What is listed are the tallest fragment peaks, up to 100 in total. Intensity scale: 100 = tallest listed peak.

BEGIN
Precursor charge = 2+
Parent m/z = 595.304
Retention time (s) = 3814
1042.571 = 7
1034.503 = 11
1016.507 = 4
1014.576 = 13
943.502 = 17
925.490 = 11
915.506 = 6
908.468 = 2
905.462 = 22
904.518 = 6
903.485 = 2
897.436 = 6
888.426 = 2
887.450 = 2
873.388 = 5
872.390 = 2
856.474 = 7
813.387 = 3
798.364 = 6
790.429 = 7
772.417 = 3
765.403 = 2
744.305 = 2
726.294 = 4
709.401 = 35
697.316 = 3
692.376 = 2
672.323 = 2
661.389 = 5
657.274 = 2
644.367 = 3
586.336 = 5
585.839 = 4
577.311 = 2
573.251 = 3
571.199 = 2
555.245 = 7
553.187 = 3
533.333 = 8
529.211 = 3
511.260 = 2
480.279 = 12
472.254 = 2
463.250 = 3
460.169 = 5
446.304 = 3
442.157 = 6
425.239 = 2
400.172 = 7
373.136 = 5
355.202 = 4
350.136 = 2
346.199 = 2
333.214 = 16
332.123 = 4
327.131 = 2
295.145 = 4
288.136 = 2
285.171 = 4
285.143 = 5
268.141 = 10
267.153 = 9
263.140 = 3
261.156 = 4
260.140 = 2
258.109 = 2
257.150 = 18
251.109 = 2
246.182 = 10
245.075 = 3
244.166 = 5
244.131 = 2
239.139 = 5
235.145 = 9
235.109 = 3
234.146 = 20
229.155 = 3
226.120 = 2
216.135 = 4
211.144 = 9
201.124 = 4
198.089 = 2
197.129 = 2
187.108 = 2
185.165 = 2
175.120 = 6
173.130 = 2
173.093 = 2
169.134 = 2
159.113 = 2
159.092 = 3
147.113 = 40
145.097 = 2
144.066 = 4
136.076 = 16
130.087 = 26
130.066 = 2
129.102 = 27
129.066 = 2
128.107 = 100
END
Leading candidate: (ac)-LEDEQSLVSK
ID confidence: 85%
Other contenders: something unlisted (15%)
Chemical formula: C50H84N12O21
Matched intensity: 51%
Bond coverage: 9 of 9
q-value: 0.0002
Measured neutral mass: 1188.593 Da
Fragment assignments:
mz,ion
147.113,y1
234.146,y2
333.214,y3
533.333,y5
661.389,y6
790.429,y7
905.462,y8
1034.503,y9
285.143,b2
400.172,b3
529.211,b4
657.274,b5
744.305,b6
129.102,y1-H2O
130.087,y1-NH3
216.135,y2-H2O
644.367,y6-NH3
772.417,y7-H2O
887.450,y8-H2O
888.426,y8-NH3
726.294,b6-H2O
128.107,a1
257.150,a2
159.113,internal VS-CO
173.130,internal SL-CO
187.108,internal VS
201.124,internal SL
245.075,internal ED
258.109,internal EQ
373.136,internal DEQ
460.169,internal DEQS

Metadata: The sample analysed here came from Bombyx mori. The peptides come from proteins digested with trypsin. MS2 spectra: HCD, acquired on Orbitrap Exploris 480.